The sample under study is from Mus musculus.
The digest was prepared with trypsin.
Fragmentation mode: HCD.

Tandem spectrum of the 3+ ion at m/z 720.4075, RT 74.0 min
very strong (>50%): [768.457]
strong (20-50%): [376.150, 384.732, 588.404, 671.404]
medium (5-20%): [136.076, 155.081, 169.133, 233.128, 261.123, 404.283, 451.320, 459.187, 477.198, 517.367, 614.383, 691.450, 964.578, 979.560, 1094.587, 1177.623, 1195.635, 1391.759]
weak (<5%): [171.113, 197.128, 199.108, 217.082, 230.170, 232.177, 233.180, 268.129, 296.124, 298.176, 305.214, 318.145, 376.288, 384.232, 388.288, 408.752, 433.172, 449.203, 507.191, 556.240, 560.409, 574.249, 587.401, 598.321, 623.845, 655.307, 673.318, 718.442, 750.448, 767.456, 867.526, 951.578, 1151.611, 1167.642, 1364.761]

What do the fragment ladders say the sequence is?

Precursor m/z 720.4075 at 3+ works out to 2158.201 Da neutral mass.

The y-ion series, read from the C-terminus, with a start of 19.018 (water plus a proton):
y1 451.320: +432.302 = K(+304.21)
y2 614.383: +163.063 = Y
y3 671.404: +57.021 = G
y4 768.457: +97.053 = P
y5 867.526: +99.069 = V
y6 964.578: +97.052 = P
From the last y ion to the whole peptide (MH+): 1194.63 = unidentified residues

b series, read from the N-terminus, starting from a proton (1.007):
b1 404.283: +403.276 = V with the terminal +304.21
b2 517.367: +113.084 = L/I
b3 588.404: +71.037 = A
b? 979.560: +391.156 = unidentified residues
b? 1094.587: +115.027 = D
b? 1195.635: +101.048 = T
b? 1391.759: +196.124 = a gap (could be P + V, in either order)

Putting the steps together: [+304.2071]-VLA[391.156]DTPVPGYK[+304.2071]. This is not a full sequence. Read L as L or I.

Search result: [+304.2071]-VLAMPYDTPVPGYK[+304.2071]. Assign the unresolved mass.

391.156 Da is MPY, whose residues add up to 391.157.
Its calculated mass is 2158.199 Da, and the precursor gives 2158.201.

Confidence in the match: 99%
Fragment assignments: Y immonium (136.08); internal PG (155.08); internal PV-CO (169.13); internal TP-CO (171.11); internal PV (197.13); internal TP (199.11); internal DT (217.08); internal PY-CO (233.13); internal PY (261.12); internal TPV (298.18); whole tag (305.21); internal PGY (318.15); internal PYD (376.15); a1 (376.29); y4^2 (384.73); b1 (404.28); y1 (451.32); internal PYDT (477.20); internal MPYD (507.19); b2 (517.37); a3 (560.41); internal PYDTP (574.25); b3 (588.40); y2 (614.38); y3 (671.40); internal PYDTPV (673.32); y4-H2O (750.45); y4 (768.46); y5 (867.53); y6 (964.58); b6 (979.56); b7 (1094.59); a8 (1167.64); b8-H2O (1177.62); b8 (1195.64); b10 (1391.76)